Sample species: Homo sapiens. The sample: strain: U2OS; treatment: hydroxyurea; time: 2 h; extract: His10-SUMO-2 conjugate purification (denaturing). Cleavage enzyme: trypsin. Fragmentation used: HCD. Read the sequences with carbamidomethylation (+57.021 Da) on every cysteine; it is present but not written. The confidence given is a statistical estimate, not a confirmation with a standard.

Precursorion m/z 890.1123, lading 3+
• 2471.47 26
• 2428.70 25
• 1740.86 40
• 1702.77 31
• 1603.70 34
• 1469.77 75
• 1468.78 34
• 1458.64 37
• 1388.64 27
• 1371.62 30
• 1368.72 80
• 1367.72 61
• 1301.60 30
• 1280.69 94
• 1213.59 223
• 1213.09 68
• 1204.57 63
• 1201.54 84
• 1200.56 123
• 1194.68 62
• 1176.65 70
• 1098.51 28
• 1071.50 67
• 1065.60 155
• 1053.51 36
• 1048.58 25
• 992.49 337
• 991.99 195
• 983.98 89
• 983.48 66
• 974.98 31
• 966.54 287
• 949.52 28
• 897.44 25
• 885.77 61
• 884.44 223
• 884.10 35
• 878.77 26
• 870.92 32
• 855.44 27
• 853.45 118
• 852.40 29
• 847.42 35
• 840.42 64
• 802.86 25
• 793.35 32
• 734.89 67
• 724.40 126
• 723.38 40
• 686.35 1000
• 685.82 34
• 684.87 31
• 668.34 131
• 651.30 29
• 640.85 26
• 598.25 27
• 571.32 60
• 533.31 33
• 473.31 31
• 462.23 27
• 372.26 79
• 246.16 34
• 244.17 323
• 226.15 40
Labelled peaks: [(244.17, "y2 +PK"), (372.26, "y3 +K"), (473.31, "y4 +T"), (724.40, "y6 +NH"), (853.45, "y7 +E"), (966.54, "y8 +L"), (1065.60, "y9 +V"), (533.31, "y9^2"), (1280.69, "y11 +SQ"), (640.85, "y11^2"), (1367.72, "y12 +S"), (1468.78, "y13 +T"), (734.89, "y13^2"), (991.99, "y19^2"), (571.32, "b5"), (686.35, "b6 +D"), (840.42, "b8 +PG"), (897.44, "b9 +G"), (1071.50, "b11 +SS"), (1200.56, "b12 +E"), (1301.60, "b13 +T"), (651.30, "b13^2"), (1388.64, "b14 +S"), (1603.70, "b16 +SQ"), (1702.77, "b17 +V"), (1098.51, "b21^2"), (1213.09, "b23^2 +TK"), (226.15, "y2-H2O"), (949.52, "y8-NH3"), (1048.58, "y9-NH3"), (1176.65, "y10-NH3"), (983.48, "y19-NH3^2"), (668.34, "b6-H2O"), (1053.51, "b11-H2O"), (1371.62, "b14-NH3"), (685.82, "b14-H2O^2"), (1458.64, "b15-NH3"), (793.35, "b16-H2O^2"), (1204.57, "b23-NH3^2"), (884.10, "p-H2O^3"), (884.44, "p-NH3^3"), (983.98, "y19-NH3^2 iso1"), (992.49, "y19^2 iso1"), (1368.72, "y12 iso1")]
Best candidate: ERLTADPGGSSETSSQVLENHTKPK
Match confidence: 99%
Next best: none close
Modified residues: none
Formula: C110H182N34O43
Calculated monoisotopic mass: 2667.3100 Da
Intensity explained: 83%
Backbone bonds with an ion: 15 of 24
From protein: DNA repair protein complementing XP-C cells (XPC, Q01831)
Order taken from the database: E1-A5, P7-G8, S15-Q16, N20-H21, P24-K25